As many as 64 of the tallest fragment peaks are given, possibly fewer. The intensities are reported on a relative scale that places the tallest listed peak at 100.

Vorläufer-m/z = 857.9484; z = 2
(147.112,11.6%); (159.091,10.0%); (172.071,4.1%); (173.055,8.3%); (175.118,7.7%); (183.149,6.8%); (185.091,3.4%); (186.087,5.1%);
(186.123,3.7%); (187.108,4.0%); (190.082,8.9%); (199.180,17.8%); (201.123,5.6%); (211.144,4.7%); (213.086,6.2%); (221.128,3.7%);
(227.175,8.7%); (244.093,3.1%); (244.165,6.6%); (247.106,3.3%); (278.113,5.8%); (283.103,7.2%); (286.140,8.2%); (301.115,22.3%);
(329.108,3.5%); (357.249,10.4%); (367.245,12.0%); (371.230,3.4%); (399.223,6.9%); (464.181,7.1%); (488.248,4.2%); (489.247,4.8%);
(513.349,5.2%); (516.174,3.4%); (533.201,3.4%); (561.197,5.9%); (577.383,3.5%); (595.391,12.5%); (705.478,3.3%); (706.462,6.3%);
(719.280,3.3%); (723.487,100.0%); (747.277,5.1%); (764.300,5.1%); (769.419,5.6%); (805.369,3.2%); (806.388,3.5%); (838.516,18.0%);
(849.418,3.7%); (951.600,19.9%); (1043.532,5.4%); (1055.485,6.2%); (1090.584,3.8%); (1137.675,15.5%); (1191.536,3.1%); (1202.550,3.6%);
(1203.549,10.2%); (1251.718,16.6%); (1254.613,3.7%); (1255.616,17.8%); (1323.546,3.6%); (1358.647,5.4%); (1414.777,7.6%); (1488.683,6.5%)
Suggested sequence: DGQYNWLDPLRPIK, 0.99
Molecular formula: C79H119N21O22
Calculated mass: 1713.8839 Da
Measured neutral mass: 1713.882 Da
Fragment annotation:
  147.11 y1
  159.09 imm(W)
  173.06 b2
  183.15 int PL-CO
  185.09 int DP-CO
  186.09 int GQ
  211.14 int PL
  213.09 int DP
  278.11 int YN
  283.10 b3-H2O
  301.12 b3
  357.25 y3
  367.25 int PLR
  464.18 b4
  513.35 y4
  561.20 b5-NH3
  577.38 int PLRPI
  706.46 y6-NH3
  723.49 y6
  747.28 b6-NH3
  764.30 b6
  838.52 y7
  951.60 y8
  1137.68 y9
  1202.55 b10
  1251.72 y10
  1358.65 b11
  1414.78 y11

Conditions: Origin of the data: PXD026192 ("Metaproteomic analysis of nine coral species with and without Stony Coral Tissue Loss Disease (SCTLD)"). Recorded for this sample: organism: Meandrina meandrites; material: coral nubbin (tissue with skeleton). Proteolytic enzyme: trypsin. Note that the instrument was Orbitrap Fusion Lumos.